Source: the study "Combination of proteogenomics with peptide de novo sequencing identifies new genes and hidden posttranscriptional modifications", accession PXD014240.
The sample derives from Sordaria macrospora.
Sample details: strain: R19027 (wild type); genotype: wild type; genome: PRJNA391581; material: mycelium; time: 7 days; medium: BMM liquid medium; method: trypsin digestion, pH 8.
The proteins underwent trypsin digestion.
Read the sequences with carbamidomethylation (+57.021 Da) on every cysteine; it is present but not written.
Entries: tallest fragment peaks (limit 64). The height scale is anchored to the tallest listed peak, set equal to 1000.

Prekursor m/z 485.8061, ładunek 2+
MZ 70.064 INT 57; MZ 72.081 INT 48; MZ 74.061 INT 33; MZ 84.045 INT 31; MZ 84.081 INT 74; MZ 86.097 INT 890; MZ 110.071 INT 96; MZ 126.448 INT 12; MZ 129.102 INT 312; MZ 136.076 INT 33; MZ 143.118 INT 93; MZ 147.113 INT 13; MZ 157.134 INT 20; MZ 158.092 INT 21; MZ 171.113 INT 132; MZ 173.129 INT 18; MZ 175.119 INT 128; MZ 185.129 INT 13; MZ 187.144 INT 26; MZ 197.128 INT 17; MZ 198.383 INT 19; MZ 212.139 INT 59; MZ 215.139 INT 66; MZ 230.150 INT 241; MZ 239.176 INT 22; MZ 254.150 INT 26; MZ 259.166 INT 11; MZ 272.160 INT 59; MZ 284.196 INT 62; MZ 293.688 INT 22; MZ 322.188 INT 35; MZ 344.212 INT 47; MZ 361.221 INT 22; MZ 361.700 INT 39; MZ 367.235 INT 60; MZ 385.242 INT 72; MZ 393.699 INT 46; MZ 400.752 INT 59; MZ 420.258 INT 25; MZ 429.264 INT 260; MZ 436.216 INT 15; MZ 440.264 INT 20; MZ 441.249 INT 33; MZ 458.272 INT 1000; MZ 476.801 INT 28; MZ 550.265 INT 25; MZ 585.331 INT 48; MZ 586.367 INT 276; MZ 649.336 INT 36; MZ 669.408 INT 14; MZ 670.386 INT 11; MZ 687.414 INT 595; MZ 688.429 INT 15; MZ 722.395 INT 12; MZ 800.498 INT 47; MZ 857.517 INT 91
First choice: LGITKPSVR
Match confidence: 0.99
Calculated mass: 969.5971 Da; Mass error: +0.5 ppm; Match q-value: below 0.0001; From protein: 3'(2'),5'-bisphosphate nucleotidase (SMACR_00652, A0A8S8ZY43); Location: 332-340; Species: Sordaria macrospora
Fragment annotation: 70.064 immonium P, 72.081 immonium V, 74.061 immonium T, 84.081 immonium K-NH3, 86.097 immonium L/I, 143.118 a2, 158.092 y1-NH3, 171.113 b2, 175.119 y1, 187.144 internal IT-CO, 197.128 internal IT-H2O, 212.139 internal TK-H2O, 215.139 internal IT, 230.150 internal TK, 254.150 internal GIT-H2O, 272.160 internal GIT, 284.196 b3, 293.688 y5^2+, 344.212 y6^2+, 361.221 y3, 367.235 b4-H2O, 385.242 b4, 400.752 y7^2+, 420.258 y8-H2O^2+, 429.264 y8^2+, 440.264 y4-H2O, 441.249 y4-NH3, 458.272 y4, 476.801 precursor-H2O^2+, 586.367 y5, 669.408 y6-H2O, 670.386 y6-NH3, 687.414 y6, 800.498 y7, 857.517 y8